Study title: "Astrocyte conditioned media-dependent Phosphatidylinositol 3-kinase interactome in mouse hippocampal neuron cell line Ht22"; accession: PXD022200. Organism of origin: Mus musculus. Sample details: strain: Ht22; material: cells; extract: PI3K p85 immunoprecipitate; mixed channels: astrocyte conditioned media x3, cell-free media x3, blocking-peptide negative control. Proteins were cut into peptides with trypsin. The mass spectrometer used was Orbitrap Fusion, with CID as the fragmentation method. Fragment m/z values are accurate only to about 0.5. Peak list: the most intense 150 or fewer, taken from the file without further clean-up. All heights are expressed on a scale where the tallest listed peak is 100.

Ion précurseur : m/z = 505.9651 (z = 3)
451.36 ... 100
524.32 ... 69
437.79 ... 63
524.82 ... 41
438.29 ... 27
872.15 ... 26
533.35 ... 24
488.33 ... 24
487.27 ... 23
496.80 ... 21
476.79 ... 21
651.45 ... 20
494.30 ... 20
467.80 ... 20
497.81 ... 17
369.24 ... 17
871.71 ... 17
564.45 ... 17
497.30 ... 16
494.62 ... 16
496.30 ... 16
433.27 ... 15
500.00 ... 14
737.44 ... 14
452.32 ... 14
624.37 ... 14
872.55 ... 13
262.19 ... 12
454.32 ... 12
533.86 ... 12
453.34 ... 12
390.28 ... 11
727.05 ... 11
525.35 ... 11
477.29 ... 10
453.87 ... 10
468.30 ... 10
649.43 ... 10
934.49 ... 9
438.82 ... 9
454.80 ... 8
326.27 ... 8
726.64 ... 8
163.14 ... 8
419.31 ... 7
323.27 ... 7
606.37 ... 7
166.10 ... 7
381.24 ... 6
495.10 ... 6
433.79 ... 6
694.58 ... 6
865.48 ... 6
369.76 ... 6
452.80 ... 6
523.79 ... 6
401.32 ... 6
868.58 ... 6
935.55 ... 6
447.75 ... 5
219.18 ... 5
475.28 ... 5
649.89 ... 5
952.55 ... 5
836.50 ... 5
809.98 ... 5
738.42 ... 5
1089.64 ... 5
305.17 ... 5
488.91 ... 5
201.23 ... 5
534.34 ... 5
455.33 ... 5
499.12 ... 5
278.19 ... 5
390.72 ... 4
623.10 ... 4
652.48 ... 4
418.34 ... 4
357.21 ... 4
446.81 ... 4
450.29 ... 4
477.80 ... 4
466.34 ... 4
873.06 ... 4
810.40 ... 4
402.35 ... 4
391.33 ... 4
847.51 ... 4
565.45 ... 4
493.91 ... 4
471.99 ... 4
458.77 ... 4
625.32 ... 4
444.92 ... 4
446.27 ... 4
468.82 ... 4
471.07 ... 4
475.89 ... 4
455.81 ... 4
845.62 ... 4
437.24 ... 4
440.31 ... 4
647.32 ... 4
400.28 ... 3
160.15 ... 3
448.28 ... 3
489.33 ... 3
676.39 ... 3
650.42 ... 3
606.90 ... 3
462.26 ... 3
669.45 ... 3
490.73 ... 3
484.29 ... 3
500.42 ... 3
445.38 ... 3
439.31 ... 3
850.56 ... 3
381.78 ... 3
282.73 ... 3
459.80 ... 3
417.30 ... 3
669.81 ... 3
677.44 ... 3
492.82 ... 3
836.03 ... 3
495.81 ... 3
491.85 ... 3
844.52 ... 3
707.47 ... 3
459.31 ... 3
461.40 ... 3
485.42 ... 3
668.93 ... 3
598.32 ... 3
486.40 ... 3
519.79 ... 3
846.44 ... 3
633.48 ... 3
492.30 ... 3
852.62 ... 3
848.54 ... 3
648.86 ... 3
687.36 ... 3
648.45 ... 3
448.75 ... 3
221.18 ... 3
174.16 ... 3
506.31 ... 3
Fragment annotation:
- 451.36: y1
- 564.45: y2
- 651.45: y3
- 326.27: y3(2+)
- 390.28: y4(2+)
- 477.29: b2
- 624.37: b3
- 737.44: b4
- 369.24: b4(2+)
- 865.48: b5
- 952.55: b6
- 476.79: b6(2+)
- 533.35: b7(2+)
- 437.79: y5-H2O(2+)
- 934.49: b6-H2O
- 467.80: b6-H2O(2+)
- 524.32: b7-H2O(2+)
- 433.27: b5(2+) or y1-H2O
- 500.00: precursor-H2O(3+)
- 452.32: y1 iso1
- 565.45: y2 iso1
- 625.32: b3 iso1
- 652.48: y3 iso1
- 738.42: b4 iso1
Shortlist:
  (+304.21)-N(+0.98)GFIQSLK(+304.21) 0.85
Elemental formula: C55[13C]14H114N16[15N]2O19
Calculated monoisotopic mass: 1514.8918 Da
Precursor error: -12.1 ppm
Intensity explained: 38%
Protein: Immunoglobulin G-binding protein A (spa, P38507)
Measured neutral mass: 1514.873 Da